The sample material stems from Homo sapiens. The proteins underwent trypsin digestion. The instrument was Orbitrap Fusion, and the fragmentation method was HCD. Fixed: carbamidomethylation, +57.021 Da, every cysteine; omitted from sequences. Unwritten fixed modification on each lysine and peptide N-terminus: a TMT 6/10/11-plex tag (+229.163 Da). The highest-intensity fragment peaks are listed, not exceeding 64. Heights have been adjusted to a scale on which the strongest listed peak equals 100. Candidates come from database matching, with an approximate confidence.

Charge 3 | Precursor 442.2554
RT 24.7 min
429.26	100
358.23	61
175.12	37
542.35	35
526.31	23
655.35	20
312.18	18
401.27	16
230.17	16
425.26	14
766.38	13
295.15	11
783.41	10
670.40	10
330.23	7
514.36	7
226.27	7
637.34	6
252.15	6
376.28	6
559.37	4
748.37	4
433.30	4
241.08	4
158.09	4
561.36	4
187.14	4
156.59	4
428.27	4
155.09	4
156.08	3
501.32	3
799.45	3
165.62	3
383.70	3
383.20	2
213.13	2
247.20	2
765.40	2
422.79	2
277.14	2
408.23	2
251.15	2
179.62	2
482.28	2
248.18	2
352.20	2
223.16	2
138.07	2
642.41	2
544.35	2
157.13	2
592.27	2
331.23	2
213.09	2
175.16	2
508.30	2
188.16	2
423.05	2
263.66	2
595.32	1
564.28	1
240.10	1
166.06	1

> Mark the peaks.
156.59 y2^2, 158.09 y1-17, 175.12 y1, 213.13 y3^2, 223.16 int(LH-28), 230.17 whole tag, 251.15 int(LH), 263.66 y4^2, 295.15 y2-17, 312.18 y2, 330.23 a1, 352.20 int(TLH), 358.23 b1, 383.20 y6-18^2, 383.70 y6-17^2, 401.27 a2, 408.23 y3-17, 425.26 y3, 429.26 b2, 514.36 a3, 526.31 y4, 542.35 b3, 637.34 y5-18, 642.41 a4, 655.35 y5, 670.40 b4, 765.40 y6-18, 766.38 y6-17, 783.41 y6, 799.45 b5

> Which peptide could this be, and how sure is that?
QALQETLHR
Reliability: 0.99
Lower-ranked matches: none

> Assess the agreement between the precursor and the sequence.
The calculated m/z is 442.2560, so the error is -1.4 ppm.

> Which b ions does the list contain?
b1, b2, b3, b4 and b5.

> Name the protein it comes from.
Unconventional myosin-IXb (MYO9B, Q13459), residues 946 to 954.